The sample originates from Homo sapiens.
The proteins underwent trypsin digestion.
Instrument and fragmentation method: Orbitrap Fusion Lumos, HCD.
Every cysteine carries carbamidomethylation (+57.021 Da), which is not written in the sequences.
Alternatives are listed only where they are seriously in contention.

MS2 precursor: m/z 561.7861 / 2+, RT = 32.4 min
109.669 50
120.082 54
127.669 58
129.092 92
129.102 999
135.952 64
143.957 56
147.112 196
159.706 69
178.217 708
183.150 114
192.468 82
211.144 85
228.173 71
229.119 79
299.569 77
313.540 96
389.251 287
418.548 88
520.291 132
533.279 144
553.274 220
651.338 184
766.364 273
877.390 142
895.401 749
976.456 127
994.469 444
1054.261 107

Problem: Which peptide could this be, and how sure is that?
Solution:
1) KVEDMMK[+114.0429]K | 99%

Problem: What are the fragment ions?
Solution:
* 147.112 = y1
* 389.251 = y2
* 520.291 = y3
* 651.338 = y4
* 766.364 = y5
* 895.401 = y6
* 994.469 = y7
* 228.173 = b2
* 976.456 = b7
* 129.102 = y1-H2O
* 877.390 = y6-H2O
* 211.144 = b2-NH3
* 553.274 = parent-NH3++
* 229.119 = internal-VE

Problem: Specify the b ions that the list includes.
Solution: b2 and b7.